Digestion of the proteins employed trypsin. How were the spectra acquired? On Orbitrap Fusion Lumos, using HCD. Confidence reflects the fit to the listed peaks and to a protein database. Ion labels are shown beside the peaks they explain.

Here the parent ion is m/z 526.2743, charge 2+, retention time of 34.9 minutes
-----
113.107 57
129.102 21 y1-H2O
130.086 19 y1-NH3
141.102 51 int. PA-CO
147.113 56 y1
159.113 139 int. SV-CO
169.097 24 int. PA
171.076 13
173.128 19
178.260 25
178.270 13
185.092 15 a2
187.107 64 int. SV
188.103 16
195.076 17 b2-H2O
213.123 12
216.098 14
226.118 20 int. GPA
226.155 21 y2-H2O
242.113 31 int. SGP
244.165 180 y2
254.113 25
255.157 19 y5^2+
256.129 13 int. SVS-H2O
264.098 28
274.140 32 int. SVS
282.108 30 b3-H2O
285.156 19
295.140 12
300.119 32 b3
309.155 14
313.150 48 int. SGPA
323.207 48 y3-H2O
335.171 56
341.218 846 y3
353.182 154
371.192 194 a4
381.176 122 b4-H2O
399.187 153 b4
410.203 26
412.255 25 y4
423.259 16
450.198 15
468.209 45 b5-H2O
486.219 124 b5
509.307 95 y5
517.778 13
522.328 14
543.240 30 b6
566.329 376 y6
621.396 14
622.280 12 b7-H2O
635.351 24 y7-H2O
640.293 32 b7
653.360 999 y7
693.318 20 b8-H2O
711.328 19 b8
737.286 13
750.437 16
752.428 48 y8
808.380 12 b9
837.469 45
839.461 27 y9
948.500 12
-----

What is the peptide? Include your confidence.
(-17.03)-QTSVSGPAPPK [firm]
Probably mixed in: NTSEVVYLK [z=2] - b2 216.098, y3 423.259, y4 522.328, y5 621.396, y6 750.437, y7 837.469